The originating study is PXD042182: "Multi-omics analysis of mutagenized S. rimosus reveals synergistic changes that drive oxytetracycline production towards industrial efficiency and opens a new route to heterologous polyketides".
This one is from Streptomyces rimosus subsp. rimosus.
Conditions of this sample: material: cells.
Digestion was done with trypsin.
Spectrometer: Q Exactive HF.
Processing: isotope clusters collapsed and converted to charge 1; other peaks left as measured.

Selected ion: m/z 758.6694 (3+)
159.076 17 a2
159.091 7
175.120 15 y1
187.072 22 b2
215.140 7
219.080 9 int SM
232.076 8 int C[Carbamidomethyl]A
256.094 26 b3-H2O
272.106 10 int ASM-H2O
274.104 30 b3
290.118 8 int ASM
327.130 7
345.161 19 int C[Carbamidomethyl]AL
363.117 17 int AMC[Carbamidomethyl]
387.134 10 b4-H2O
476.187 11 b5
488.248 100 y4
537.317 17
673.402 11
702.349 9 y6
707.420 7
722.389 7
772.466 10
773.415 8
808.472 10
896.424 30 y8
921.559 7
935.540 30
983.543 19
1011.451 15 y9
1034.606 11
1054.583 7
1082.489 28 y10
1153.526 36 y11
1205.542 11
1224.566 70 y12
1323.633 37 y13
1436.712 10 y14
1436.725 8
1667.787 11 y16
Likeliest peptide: DASMAMC[Carbamidomethyl]ALVAAADGHVDPSER
Reliability: 99%
Chemical formula: C91H148N28O34S3
Precursor error: -0.5 ppm
Explained intensity: 75%
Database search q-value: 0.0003
Protein: Tellurite resistance protein TerB (SRIMR7_20440, A0ABY3Z327)
Observed mass: 2272.986 Da
Stretches of unproven order: D1-A2, M4-A5, C7-A8, G15-H16, V17-D18, P19-E21